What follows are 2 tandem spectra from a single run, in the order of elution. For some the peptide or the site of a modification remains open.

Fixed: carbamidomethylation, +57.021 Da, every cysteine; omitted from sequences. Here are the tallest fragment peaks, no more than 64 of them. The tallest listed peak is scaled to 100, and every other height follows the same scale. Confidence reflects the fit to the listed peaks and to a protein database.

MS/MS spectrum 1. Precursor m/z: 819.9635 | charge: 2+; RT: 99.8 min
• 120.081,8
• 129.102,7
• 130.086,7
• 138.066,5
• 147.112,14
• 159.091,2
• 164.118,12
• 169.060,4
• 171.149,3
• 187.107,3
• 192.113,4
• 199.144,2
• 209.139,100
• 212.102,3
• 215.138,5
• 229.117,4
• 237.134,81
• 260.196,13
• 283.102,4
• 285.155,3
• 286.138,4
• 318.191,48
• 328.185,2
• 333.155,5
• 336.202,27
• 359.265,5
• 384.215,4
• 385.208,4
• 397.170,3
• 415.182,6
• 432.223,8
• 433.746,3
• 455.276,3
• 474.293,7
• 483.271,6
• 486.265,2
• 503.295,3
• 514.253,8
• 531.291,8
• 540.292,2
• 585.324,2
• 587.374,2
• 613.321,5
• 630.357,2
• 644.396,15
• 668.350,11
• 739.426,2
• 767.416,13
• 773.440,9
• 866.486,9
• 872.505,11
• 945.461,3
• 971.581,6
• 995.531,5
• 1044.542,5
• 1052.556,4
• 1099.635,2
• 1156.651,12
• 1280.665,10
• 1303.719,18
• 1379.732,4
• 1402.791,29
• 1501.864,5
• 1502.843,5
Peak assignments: 120.08 -> F immonium, 129.10 -> y1-H2O, 130.09 -> y1-NH3, 147.11 -> y1, 171.15 -> int. VV-CO, 199.14 -> int. VV, 209.14 -> a2, 229.12 -> int. VE, 237.13 -> b2, 260.20 -> y2, 285.16 -> int. GQV, 286.14 -> int. VEG, 318.19 -> b3-H2O, 328.19 -> int. VVE, 333.16 -> int. FGQ, 336.20 -> b3, 359.27 -> y3, 384.22 -> b7++, 385.21 -> int. VVEG, 415.18 -> int. EGLD, 432.22 -> int. VFGQ, 433.75 -> b8++, 455.28 -> a4, 474.29 -> y4, 483.27 -> b4, 540.29 -> b5, 587.37 -> y5, 644.40 -> y6, 668.35 -> b6, 739.43 -> a7, 767.42 -> b7, 773.44 -> y7, 866.49 -> b8, 872.51 -> y8, 971.58 -> y9, 995.53 -> b9, 1052.56 -> b10, 1099.64 -> y10, 1156.65 -> y11, 1280.67 -> b12, 1303.72 -> y12, 1379.73 -> b13, 1402.79 -> y13, 1501.86 -> y14
Putative peptide: HVVFGQVVEGLDVIK (99%)
Intensity explained: 86%
Species: Danio rerio
Order not shown by the fragments: none

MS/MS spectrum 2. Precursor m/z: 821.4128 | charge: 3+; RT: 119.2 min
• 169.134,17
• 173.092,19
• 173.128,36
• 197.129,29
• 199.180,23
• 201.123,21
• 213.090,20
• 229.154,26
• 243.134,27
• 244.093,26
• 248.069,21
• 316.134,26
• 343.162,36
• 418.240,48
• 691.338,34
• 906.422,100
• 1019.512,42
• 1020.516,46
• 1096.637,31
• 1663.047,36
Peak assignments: 244.09 -> int. ADG, 343.16 -> int. VDQ, 418.24 -> y4, 691.34 -> y7, 906.42 -> y10, 1019.51 -> y11, 1020.52 -> y11 iso1
Putative peptide: GVWSVQFSPVDQILGSASADGSVR (60%); or something unlisted (40%)

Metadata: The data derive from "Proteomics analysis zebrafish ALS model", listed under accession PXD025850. Sampled organism(s): Danio rerio. The sample: material: whole larvae; time: 6 days post fertilization. Enzymatic digestion was performed using trypsin. Instrument = Q Exactive.